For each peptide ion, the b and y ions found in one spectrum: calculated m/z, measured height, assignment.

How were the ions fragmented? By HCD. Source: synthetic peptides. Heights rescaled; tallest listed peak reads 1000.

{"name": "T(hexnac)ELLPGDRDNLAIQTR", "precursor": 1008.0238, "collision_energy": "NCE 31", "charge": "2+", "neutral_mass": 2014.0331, "mzs": [175.1190, 404.2252, 543.8044, 588.3464, 678.3549, 701.4304, 734.8970, 791.4390, 815.4734, 930.5003, 1086.6014, 1200.5742], "intensities": [270, 40, 1000, 50, 290, 40, 100, 560, 530, 60, 140, 310], "ann": ["y1", "y3", "y9^2", "y5", "y12^2", "y6", "y13^2", "y14^2", "y7", "y8", "y9", "b9"]}

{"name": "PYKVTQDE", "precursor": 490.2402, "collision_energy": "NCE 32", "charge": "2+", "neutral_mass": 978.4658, "mzs": [148.0604, 261.1234, 263.0874, 389.2183, 416.7136, 488.2867, 492.1936, 719.3570, 882.4203], "intensities": [840, 450, 600, 450, 610, 470, 240, 720, 1000], "ann": ["y1", "b2", "y2", "b3", "b7^2", "b4", "y4", "y6", "y7"]}

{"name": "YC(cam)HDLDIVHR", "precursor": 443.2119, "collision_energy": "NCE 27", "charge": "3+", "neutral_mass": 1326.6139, "mzs": [156.5926, 175.1190, 206.1268, 262.6688, 288.5972, 312.1779, 320.1823, 324.1013, 376.7243, 402.6527, 411.2463, 461.1602, 502.7672, 524.3303, 576.1871, 582.7826, 639.3573, 689.2712, 752.4413, 804.2981, 867.4683, 917.3822], "intensities": [100, 500, 210, 320, 70, 1000, 90, 100, 70, 270, 1000, 80, 920, 320, 200, 400, 260, 50, 110, 490, 110, 130], "ann": ["y2^2", "y1", "y3^2", "y4^2", "b4^2", "y2", "y5^2", "b2", "y6^2", "b6^2", "y3", "b3", "y8^2", "y4", "b4", "y9^2", "y5", "b5", "y6", "b6", "y7", "b7"]}

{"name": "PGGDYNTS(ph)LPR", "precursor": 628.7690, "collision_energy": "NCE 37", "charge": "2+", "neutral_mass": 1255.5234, "mzs": [155.0815, 175.1190, 212.1030, 272.1717, 327.1299, 385.2558, 490.1932], "intensities": [370, 610, 220, 1000, 510, 110, 100], "ann": ["b2", "y1", "b3", "y2", "b4", "y3", "b5"]}

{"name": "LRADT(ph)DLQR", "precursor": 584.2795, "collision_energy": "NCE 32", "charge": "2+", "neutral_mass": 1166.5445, "mzs": [175.1190, 270.1924, 303.1775, 416.2616, 456.2565, 531.2885, 752.2975, 865.3815, 898.3666, 993.4401], "intensities": [490, 150, 120, 1000, 530, 530, 300, 130, 140, 130], "ann": ["y1", "b2", "y2", "y3", "b4", "y4", "b6", "b7", "y7", "b8"]}

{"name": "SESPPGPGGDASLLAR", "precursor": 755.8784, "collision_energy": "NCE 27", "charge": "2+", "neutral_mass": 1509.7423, "mzs": [217.0819, 304.1139, 555.2409, 555.7988, 604.3251, 630.3933, 647.8411, 956.5160, 1013.5374, 1110.5902, 1207.6429], "intensities": [20, 20, 20, 60, 1000, 10, 170, 50, 30, 110, 20], "ann": ["b2", "b3", "b6", "y12^2", "y13^2", "y6", "y14^2", "y10", "y11", "y12", "y13"]}

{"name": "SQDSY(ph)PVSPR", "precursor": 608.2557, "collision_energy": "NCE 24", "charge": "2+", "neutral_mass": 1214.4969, "mzs": [216.0979, 272.1717, 331.1248, 359.2037, 418.1569, 443.1969, 458.2722, 500.7104, 555.3250, 564.7397, 661.1865, 798.3546, 857.3077, 885.3866, 944.3397, 1000.4136], "intensities": [570, 140, 230, 120, 50, 10, 10, 80, 580, 40, 120, 140, 30, 320, 30, 1000], "ann": ["b2", "y2", "b3", "y3", "b4", "y7^2", "y4", "y8^2", "y5", "y9^2", "b5", "y6", "b7", "y7", "b8", "y8"]}

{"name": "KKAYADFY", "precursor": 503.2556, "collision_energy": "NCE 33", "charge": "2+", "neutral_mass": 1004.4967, "mzs": [182.0812, 257.1972, 328.2343, 329.1496, 339.1845, 412.7187, 491.2976, 562.3348, 677.3617, 824.4301, 877.4091], "intensities": [1000, 120, 80, 290, 110, 40, 90, 160, 570, 390, 30], "ann": ["y1", "b2", "b3", "y2", "b6^2", "b7^2", "b4", "b5", "b6", "b7", "y7"]}

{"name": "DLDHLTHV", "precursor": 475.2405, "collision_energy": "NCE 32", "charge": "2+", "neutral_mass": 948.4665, "mzs": [118.0863, 229.1183, 255.1452, 303.6715, 344.1452, 348.1716, 356.1928, 361.1850, 416.7010, 417.7271, 469.2769, 481.2041, 594.2882, 606.3358, 695.3359, 721.3628, 832.3948], "intensities": [250, 540, 1000, 730, 50, 90, 750, 770, 350, 350, 520, 610, 540, 480, 770, 820, 150], "ann": ["y1", "b2", "y2", "y5^2", "b3", "b6^2", "y3", "y6^2", "b7^2", "y7^2", "y4", "b4", "b5", "y5", "b6", "y6", "b7"]}

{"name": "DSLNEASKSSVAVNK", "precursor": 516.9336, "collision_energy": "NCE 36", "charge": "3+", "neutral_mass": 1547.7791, "mzs": [147.1128, 203.0663, 216.1343, 261.1557, 316.1503, 360.2242, 416.7480, 431.2613, 460.2640, 495.7826, 530.3297, 559.2358, 560.3038, 617.3253, 630.2729, 673.8674, 704.3937, 717.3834, 832.4887, 919.5208, 990.5579, 1019.4640, 1119.6005], "intensities": [360, 480, 230, 1000, 20, 300, 100, 570, 170, 240, 190, 40, 300, 490, 10, 170, 670, 40, 180, 280, 190, 20, 50], "ann": ["y1", "b2", "y4^2", "y2", "b3", "y3", "y8^2", "y4", "y9^2", "y10^2", "y5", "b5", "y11^2", "y12^2", "b6", "y13^2", "y7", "y14^2", "y8", "y9", "y10", "b10", "y11"]}